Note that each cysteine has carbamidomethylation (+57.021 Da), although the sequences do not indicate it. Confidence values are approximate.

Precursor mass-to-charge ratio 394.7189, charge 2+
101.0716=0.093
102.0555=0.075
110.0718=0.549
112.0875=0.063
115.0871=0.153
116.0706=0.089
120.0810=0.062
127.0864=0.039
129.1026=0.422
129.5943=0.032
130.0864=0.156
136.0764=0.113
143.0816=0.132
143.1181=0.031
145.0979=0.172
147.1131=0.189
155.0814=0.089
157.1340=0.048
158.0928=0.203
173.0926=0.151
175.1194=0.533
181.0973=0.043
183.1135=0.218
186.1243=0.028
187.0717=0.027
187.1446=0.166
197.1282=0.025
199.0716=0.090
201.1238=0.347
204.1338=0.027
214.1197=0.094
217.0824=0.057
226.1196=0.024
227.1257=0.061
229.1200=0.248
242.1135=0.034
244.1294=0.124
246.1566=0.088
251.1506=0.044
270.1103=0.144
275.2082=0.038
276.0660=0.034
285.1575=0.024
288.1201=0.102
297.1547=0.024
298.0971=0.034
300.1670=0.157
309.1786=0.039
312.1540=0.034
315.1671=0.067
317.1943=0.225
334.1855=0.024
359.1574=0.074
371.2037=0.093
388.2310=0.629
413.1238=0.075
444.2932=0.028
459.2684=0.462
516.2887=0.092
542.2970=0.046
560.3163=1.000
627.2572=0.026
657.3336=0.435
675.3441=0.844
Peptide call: IDTAAAAR, near certain, 99%
Molecular formula: C32H57N11O12
Bond coverage: 7 of 7
Source protein: Valine--tRNA ligase (valS, A0AA87NSA3)
Position in protein: 739-746
Neutral mass: 787.423 Da
Labelled peaks: {"imm R-NH3": 112.0875, "internal AA-CO": 115.0871, "internal AA": 143.0816, "internal TA-CO": 145.0979, "internal TA-H2O": 155.0814, "y1-NH3": 158.0928, "internal TA": 173.0926, "y1": 175.1194, "internal DT-H2O": 199.0716, "a2": 201.1238, "internal AAA": 214.1197, "internal DT": 217.0824, "internal TAA-H2O": 226.1196, "b2": 229.1200, "internal TAA": 244.1294, "y2": 246.1566, "internal DTA-H2O": 270.1103, "internal AAAA": 285.1575, "internal DTA": 288.1201, "y3-NH3": 300.1670, "b3-H2O": 312.1540, "internal TAAA": 315.1671, "y3": 317.1943, "internal DTAA": 359.1574, "y4-NH3": 371.2037, "y4": 388.2310, "y5": 459.2684, "y6": 560.3163, "y7-H2O": 657.3336, "y7": 675.3441}

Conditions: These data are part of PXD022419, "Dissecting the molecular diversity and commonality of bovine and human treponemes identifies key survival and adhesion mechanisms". Cleavage enzyme: trypsin. MS used: Q Exactive.